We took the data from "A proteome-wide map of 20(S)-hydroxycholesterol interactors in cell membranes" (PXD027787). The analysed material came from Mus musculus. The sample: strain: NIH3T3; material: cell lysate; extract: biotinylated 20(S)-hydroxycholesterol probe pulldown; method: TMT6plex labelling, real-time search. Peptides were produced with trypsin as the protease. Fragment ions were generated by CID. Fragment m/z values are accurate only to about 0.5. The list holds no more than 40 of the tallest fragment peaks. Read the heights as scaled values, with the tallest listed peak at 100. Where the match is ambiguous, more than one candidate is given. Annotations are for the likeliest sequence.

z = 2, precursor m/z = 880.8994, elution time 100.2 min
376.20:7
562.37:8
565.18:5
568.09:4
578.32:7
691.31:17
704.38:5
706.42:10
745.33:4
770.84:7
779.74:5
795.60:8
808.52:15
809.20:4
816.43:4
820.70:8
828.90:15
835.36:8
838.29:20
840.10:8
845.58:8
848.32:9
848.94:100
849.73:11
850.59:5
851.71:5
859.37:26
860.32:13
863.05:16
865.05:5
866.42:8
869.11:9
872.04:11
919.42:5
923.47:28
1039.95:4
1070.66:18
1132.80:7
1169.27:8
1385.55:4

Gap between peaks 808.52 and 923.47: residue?
The step is 114.95; aspartate (D) has residue mass 115.03 and matches it.

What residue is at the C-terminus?
Lysine, K.

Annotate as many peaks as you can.
376.20: y1
808.52: y5
923.47: y6
1070.66: y7
816.43: y12^2
578.32: b5
691.31: b6
838.29: b7
1385.55: b12
872.04: precursor-H2O^2

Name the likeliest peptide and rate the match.
- [Acetyl]-SGDEM[Oxidation]IFDPTM[Oxidation]SK[TMT6plex]	0.99